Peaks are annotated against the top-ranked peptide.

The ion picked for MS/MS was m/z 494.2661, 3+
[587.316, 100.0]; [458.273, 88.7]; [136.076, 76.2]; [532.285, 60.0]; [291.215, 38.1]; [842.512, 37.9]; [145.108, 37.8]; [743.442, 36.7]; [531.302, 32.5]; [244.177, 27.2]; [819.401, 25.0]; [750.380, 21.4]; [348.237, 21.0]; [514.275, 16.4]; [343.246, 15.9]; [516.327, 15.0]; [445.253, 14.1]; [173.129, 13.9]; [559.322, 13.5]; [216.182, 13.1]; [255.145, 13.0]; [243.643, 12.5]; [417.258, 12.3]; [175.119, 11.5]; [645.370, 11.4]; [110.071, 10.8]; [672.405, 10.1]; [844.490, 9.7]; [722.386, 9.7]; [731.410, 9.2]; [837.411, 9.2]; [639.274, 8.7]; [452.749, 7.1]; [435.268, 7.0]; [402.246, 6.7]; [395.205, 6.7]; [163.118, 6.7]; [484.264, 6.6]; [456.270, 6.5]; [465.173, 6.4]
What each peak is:
mz,ion
291.215,y1 +K[iTRAQ4plex]
348.237,y2 +G
417.258,y3 +S[Dehydrated]
531.302,y4 +N
731.410,y6 +SL
244.177,b1 +[iTRAQ4plex]-V
343.246,b2 +V
458.273,b3 +D
587.316,b4 +E
750.380,b5 +Y
837.411,b6 +S
514.275,y4-NH3
819.401,b6-H2O
216.182,a1
559.322,a4
722.386,a5
136.076,immonium Y
145.108,tag ion
Potential peptides:
1) [iTRAQ4plex]-VVDEYSLNS[Dehydrated]GK[iTRAQ4plex] (prob. 0.85)
Mods: an iTRAQ 4-plex tag on the N-terminus, dehydration on S9 and an iTRAQ 4-plex tag on K11 | Mass error: -3.3 ppm | Bonds covered: 10 of 10 | Organism: Mus musculus | Stretches of unproven order: none

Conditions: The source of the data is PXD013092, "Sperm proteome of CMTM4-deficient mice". The sample was taken from Mus musculus. Sample details: material: sperm; itraq mix: Cmtm4 knockout and wild type. Peptides were produced with trypsin as the protease. Data were collected on Q Exactive.